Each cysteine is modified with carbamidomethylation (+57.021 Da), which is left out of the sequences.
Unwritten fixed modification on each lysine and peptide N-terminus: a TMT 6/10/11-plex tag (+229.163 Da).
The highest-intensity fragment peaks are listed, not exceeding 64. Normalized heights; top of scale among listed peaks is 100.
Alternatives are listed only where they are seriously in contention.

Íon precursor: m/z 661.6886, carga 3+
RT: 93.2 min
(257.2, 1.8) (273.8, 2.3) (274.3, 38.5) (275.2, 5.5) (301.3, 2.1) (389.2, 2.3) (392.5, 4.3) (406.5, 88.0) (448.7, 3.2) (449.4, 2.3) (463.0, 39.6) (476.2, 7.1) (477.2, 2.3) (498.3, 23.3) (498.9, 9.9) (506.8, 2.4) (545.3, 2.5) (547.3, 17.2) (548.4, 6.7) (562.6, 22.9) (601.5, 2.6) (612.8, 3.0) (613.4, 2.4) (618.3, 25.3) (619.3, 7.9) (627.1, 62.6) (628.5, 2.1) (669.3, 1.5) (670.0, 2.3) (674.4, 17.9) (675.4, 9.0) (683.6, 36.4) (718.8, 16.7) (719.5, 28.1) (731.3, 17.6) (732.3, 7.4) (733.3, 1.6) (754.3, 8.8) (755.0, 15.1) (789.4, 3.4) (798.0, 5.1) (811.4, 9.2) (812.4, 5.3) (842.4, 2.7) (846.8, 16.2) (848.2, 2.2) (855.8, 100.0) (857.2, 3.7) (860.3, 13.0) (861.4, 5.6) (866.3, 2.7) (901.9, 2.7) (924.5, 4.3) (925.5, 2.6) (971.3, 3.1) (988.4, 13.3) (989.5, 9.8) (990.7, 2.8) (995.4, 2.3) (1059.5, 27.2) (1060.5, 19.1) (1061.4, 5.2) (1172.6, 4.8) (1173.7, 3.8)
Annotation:
mz,ion
389.2,y3+
476.2,y4+
547.3,y5+
618.3,y6+
731.3,y7+
860.3,y8+
988.4,y9+
1059.5,y10+
1172.6,y11+
301.3,b1+
545.3,b3+
674.4,b4+
811.4,b5+
406.5,b5++
924.5,b6+
463.0,b6++
995.4,b7+
498.3,b7++
562.6,b8++
627.1,b9++
683.6,b10++
718.8,b11++
754.3,b12++
798.0,b13++
855.8,b14++
274.3,y2+ or y5++
846.8,b14-NH3++ or b14-H2O++
477.2,y4+ iso1
548.4,y5+ iso1
619.3,y6+ iso1
675.4,b4+ iso1
732.3,y7+ iso1
812.4,b5+ iso1
861.4,y8+ iso1
925.5,b6+ iso1
989.5,y9+ iso1
1060.5,y10+ iso1
1173.7,y11+ iso1
Sequence: APFEHIAQELAASDVR, 99%
Calculated mass: 1982.0424 Da | Precursor error: +0.8 ppm | Share of listed intensity explained: 86% | Bond coverage: 13 of 15 | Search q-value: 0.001 | Stretches of unproven order: P2-F3, V15-R16

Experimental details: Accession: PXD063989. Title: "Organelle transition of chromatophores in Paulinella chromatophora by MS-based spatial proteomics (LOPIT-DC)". The biological material was derived from Paulinella chromatophora. The sample: material: cells; channels: 10 differential centrifugation fractions plus whole cell lysate. Digestion was done with trypsin. The peptide ions were fragmented by CID; the mass spectrometer was Orbitrap Fusion Lumos. Fragment masses are of low resolution, good to about 0.5 m/z.